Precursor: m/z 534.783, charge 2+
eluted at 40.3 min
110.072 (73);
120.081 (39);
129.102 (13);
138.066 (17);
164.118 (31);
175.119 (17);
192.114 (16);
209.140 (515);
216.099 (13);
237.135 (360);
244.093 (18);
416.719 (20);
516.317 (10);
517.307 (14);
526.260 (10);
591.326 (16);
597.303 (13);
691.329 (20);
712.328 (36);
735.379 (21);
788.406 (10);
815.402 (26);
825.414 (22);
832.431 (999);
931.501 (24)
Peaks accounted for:
m/z 175.119: y1
m/z 591.326: y5
m/z 735.379: y7
m/z 832.431: y8
m/z 416.719: y8^2+
m/z 931.501: y9
m/z 237.135: b2
m/z 815.402: y8-NH3
m/z 209.140: a2
m/z 110.072: immonium H
m/z 120.081: immonium F
Peptide candidates:
  HVPGSPFTAR 99%
Mods: none
Elemental formula: C48H73N15O13
Calculated monoisotopic mass: 1067.5512 Da
Bonds covered: 5 of 9
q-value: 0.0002
Source protein: Filamin-A (FLNA, P21333)
Taxon: Homo sapiens
Residues whose order the peaks leave open: G4-S5, P6-A9

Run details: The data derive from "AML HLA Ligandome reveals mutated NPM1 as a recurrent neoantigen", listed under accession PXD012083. organism=Homo sapiens. Recorded for this sample: clinical group: acute myeloid leukemia; extract: HLA-bound peptides (immunoprecipitation). The samples were not digested with a protease. Acquired with HCD fragmentation.